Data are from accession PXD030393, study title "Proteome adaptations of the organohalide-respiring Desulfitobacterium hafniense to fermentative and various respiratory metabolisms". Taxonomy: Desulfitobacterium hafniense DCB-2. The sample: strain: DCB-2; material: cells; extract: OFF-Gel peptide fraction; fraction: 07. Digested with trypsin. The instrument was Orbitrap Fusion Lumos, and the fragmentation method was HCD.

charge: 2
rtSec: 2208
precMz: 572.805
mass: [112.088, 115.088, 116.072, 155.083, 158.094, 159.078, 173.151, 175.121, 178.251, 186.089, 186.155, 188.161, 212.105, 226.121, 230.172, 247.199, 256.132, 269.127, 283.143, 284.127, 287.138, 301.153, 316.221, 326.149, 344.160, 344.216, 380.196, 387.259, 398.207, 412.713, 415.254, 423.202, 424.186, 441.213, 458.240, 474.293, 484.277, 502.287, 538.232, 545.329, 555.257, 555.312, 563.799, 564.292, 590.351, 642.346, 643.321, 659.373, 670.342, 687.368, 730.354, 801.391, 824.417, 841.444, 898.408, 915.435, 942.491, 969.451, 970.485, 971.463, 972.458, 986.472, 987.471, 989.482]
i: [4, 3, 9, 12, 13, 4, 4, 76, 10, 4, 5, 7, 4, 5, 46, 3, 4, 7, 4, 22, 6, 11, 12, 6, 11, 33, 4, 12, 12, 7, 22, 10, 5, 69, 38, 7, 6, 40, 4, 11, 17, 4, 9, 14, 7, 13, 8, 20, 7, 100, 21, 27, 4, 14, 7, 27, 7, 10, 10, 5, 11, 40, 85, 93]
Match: [TMT6plex]-NASANPGER, 99%
Modified residues: a TMT 6/10/11-plex tag on the N-terminus; Chemical formula: C43[13C]4H78N15[15N]O17; Calculated monoisotopic mass: 1143.5835 Da; Matched intensity: 63%; Backbone bonds with an ion: 6 of 8; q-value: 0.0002; Stretches of unproven order: A4-N5, P6-G7
Explained peaks:
112.088  Imm-R-NH3
155.083  int. PG
158.094  y1-NH3
159.078  int. AS
175.121  y1
186.089  int. AN
212.105  int. NP
230.172  tag ion
269.127  int. NPG
283.143  int. ANP
284.127  int. PGE
287.138  y2-NH3
316.221  a1
344.160  y3-NH3
344.216  b1
387.259  a2
415.254  b2
441.213  y4-NH3
458.240  y4
474.293  a3
484.277  b3-H2O
502.287  b3
555.257  y5-NH3
555.312  b4-H2O
563.799  precursor-H2O²⁺
564.292  precursor-NH3²⁺
643.321  y6
659.373  a5
670.342  b5-NH3
687.368  b5
730.354  y7
801.391  y8
824.417  b7-NH3
841.444  b7
942.491  a8
970.485  b8